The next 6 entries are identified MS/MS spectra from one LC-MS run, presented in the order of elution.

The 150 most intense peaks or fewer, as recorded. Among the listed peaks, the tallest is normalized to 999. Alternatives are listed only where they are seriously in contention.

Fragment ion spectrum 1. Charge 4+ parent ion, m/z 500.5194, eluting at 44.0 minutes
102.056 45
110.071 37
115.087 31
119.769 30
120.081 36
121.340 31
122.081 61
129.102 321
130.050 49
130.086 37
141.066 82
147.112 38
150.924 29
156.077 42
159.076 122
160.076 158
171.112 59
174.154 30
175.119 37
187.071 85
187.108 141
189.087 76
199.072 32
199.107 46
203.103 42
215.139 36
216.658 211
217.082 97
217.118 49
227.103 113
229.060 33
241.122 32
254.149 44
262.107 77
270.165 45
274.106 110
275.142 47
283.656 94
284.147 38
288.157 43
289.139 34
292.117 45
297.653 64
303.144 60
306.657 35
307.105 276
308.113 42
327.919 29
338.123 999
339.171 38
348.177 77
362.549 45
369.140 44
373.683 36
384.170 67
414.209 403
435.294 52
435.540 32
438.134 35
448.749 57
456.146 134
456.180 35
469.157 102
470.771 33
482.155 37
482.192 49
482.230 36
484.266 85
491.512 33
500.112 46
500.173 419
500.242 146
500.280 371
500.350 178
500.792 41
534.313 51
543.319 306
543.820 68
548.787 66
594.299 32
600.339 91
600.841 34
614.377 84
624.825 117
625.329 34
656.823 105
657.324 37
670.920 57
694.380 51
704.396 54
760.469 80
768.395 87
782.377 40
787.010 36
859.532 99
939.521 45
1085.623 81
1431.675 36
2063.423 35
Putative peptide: [Acetyl]-RTNPTTSNPEVSIREKK (prob. 90%)
Monoisotopic mass: 1998.0494 Da
Taxon: Arabidopsis thaliana
Residues whose order the peaks leave open: R1-N3, P4-T5, T6-S7, P9-E10, S12-K16
Explained peaks:
- b3, 414.21
- y1-H2O, 129.10
- y9++, 543.32
- y7, 859.53
- y10++, 600.34
- y9, 1085.62
- y6, 760.47
- b6-H2O++, 348.18
- y9++ M+1, 543.82
- b5-H2O++, 297.65
- y12++, 694.38
- y9-H2O++, 534.31
- immonium E, 102.06
- y9+++, 362.55
- b7-H2O, 782.38
- y1, 147.11
- y1-NH3, 130.09
- b5++, 306.66
- y10++ M+1, 600.84
- b5-H2O, 594.30

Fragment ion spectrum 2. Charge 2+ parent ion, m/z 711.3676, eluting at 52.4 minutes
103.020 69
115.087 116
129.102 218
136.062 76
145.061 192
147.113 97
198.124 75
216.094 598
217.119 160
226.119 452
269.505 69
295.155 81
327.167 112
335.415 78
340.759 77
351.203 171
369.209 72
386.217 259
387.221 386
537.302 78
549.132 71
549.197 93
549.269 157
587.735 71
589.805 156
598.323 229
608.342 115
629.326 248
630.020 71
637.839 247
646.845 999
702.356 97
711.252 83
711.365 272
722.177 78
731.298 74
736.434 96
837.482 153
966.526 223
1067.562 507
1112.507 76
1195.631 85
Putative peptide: [Acetyl]-SPQTETKASVGFK (prob. 99%)
Monoisotopic mass: 1420.7198 Da
Residues whose order the peaks leave open: Q3-T4, S9-V10, G11-F12
Explained peaks:
- y12++, 646.85
- int PQ, 226.12
- prec++, 711.37
- y12-H2O++, 637.84
- y11++, 598.32
- y9, 966.53
- y1-H2O, 129.10
- y3, 351.20
- y11-NH3++, 589.81
- y8, 837.48
- y6, 608.34
- a3, 327.17
- y1, 147.11
- prec-H2O++, 702.36
- y7, 736.43
- y11, 1195.63
- y5, 537.30
- int PQ-CO, 198.12

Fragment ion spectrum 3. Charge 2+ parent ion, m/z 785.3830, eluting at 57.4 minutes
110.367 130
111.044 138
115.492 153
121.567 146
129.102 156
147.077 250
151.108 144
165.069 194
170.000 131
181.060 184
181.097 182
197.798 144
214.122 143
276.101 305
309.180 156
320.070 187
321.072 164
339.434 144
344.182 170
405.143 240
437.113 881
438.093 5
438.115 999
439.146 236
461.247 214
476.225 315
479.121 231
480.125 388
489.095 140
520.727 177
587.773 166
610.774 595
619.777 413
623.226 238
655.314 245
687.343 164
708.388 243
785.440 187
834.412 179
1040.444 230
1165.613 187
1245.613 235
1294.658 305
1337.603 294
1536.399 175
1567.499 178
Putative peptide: M[Oxidation]QEFTGRSSPTVIT (prob. 90%)
Monoisotopic mass: 1568.7505 Da
Residues whose order the peaks leave open: M1-Q2, F4-S9, P10-T11, I13-T14
Explained peaks:
- b11-H2O++, 610.77
- b11++, 619.78
- y12, 1294.66
- b2, 276.10
- b12, 1337.60
- b3, 405.14
- b9, 1040.44
- y11, 1165.61
- b9++, 520.73

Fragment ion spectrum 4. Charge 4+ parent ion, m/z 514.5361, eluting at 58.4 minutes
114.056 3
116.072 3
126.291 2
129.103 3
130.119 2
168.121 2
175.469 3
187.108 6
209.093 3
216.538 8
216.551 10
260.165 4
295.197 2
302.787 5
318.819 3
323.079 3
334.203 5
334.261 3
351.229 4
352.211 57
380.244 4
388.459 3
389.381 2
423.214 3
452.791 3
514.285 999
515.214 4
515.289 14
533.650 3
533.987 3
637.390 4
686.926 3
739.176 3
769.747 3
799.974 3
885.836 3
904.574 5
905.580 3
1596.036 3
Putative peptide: [Acetyl]-ADVEPEVAAAGVPKKRTFK (prob. 90%)
Monoisotopic mass: 2054.1160 Da
Residues whose order the peaks leave open: D2-E4, P5-E6, A8-V12, P13-K19
Explained peaks:
- y7, 904.57
- y12++, 637.39
- y1-H2O, 129.10
- y15++, 799.97
- b1, 114.06
- y15+++, 533.65
- y7 M+1, 905.58
- y15+++ M+1, 533.99
- y13++, 686.93
- y7++, 452.79

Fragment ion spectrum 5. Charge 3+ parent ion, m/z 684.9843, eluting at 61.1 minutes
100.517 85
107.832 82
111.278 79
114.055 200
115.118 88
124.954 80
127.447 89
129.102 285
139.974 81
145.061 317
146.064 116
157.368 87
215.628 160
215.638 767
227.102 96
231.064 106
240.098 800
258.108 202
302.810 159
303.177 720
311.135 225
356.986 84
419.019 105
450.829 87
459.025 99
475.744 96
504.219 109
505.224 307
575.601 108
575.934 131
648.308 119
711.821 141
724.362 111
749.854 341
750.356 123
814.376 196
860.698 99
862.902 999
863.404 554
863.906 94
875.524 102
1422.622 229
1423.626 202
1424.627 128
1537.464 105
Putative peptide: [Acetyl]-AGSAPEGTQFDTRQFDQR (prob. 90%)
Monoisotopic mass: 2051.9297 Da
Residues whose order the peaks leave open: G2-S3, G7-D11, T12-D16, Q17-R18
Explained peaks:
- y14++, 862.90
- b3-H2O, 240.10
- y2, 303.18
- y14++ M+1, 863.40
- y12++, 749.85
- int GS, 145.06
- b4-H2O, 311.14
- b3, 258.11
- b1, 114.06
- y13++, 814.38
- y12++ M+1, 750.36
- y7++, 475.74
- int PE, 227.10
- y14++ M+2, 863.91

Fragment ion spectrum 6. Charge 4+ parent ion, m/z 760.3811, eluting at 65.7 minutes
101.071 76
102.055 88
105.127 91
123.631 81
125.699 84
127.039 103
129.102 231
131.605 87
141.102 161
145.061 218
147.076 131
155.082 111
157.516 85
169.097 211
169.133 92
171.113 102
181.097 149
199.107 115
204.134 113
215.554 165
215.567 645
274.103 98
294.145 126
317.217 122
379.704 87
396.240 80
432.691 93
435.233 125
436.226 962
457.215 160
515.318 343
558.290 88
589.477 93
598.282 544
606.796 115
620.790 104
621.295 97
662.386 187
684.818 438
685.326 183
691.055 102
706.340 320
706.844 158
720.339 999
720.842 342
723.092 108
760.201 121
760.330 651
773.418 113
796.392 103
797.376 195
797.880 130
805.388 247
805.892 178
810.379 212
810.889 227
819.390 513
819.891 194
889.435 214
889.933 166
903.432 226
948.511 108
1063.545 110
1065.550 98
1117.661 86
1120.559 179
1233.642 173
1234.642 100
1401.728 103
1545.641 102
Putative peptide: EGGRNQRDGGAAAQAPTPAIGDSAQFPTLGK (prob. 90%)
Monoisotopic mass: 3037.4966 Da
Residues whose order the peaks leave open: E1-D8, G9-A13, P16-T17, P18-A19, S23-Q25, P27-T28, G30-K31
Explained peaks:
- b15++, 720.34
- b17++, 819.39
- b14++, 684.82
- y5, 515.32
- b15++ M+1, 720.84
- y1-H2O, 129.10
- b19++, 903.43
- b17-H2O++, 810.38
- b17++ M+1, 819.89
- y6, 662.39
- b14++ M+1, 685.33
- y11, 1120.56
- y12, 1233.64
- b8++, 457.22
- y3, 317.22
- y2, 204.13
- y7-NH3, 773.42
- y10, 1063.55
- y9, 948.51
- b13++, 620.79
- y14, 1401.73
- y12 M+1, 1234.64
- int DSA, 274.10
- b13++ M+1, 621.30
- a1, 102.06
- immonium Q, 101.07

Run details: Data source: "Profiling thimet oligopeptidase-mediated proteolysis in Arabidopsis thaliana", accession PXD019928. The sample was prepared from Arabidopsis thaliana. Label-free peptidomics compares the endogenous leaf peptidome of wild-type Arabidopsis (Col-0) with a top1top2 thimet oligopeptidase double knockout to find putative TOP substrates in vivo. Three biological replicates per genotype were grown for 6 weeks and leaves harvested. Sample conditions: strain: Col-0; material: leaf (rosette); time: 6 weeks; extract: TCA/acetone extract, SCX peptide enrichment. Digestion of the proteins employed trypsin. MS/MS acquired on Q Exactive HF-X.